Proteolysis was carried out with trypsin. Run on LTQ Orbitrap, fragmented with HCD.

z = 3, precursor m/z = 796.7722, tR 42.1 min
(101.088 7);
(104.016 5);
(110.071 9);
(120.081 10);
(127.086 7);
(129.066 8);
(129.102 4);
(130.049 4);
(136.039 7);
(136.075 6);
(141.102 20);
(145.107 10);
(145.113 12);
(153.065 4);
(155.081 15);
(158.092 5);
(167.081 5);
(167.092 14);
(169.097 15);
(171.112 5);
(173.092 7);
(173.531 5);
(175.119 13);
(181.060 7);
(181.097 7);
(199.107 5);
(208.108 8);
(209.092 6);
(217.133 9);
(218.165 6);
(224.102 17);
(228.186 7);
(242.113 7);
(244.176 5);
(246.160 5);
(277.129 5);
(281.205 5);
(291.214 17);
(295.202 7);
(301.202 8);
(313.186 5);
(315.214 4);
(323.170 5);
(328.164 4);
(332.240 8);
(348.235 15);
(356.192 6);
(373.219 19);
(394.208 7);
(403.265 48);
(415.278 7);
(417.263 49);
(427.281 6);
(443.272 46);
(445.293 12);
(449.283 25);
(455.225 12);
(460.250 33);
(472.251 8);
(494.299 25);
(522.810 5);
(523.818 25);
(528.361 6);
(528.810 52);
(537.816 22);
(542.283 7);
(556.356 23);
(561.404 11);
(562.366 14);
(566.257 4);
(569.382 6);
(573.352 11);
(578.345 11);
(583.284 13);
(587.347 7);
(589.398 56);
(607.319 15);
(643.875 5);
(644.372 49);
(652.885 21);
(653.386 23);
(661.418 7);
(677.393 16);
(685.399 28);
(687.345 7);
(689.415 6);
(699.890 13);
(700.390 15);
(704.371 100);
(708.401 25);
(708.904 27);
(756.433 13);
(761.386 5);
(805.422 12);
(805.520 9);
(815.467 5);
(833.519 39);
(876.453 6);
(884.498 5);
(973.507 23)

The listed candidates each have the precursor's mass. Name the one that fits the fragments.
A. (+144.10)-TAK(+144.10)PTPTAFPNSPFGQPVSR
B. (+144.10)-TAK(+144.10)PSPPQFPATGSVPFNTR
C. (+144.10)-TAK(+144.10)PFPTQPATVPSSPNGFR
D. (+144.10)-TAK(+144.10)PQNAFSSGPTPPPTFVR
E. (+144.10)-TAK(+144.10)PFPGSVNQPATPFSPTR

E - (+144.10)-TAK(+144.10)PFPGSVNQPATPFSPTR. b and y ions matched to peaks: 5 for A, 5 for B, 6 for C, 4 for D and 18 for E.

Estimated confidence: 0.99
Identified fragments: {"imm. F": 120.081, "PG-CO internal": 127.086, "PA-CO internal": 141.102, "PG internal": 155.081, "y1-NH3": 158.092, "PA internal": 169.097, "TP-CO internal": 171.112, "AT internal": 173.092, "y1": 175.119, "TP-H2O internal": 181.097, "TP internal": 199.107, "a1": 218.165, "PGS-H2O internal": 224.102, "PGS internal": 242.113, "b1": 246.160, "b3++": 295.202, "y3-NH3": 356.192, "y3": 373.219, "y7-H2O++": 394.208, "b5++": 417.263, "PGSVN internal": 455.225, "y4": 460.250, "b7++": 494.299, "b8-H2O++": 528.810, "b8++": 537.816, "y10-H2O++": 542.283, "a3": 561.404, "b9-H2O++": 578.345, "PGSVNQ internal": 583.284, "b9++": 587.347, "b3": 589.398, "y5": 607.319, "b10++": 644.372, "y6-NH3": 687.345, "b11-NH3++": 699.890, "b11-NH3++ iso1": 700.390, "y6": 704.371, "b11++": 708.401, "b11++ iso1": 708.904, "y7": 805.422, "a5": 805.520, "b5": 833.519, "y8": 876.453, "y9": 973.507}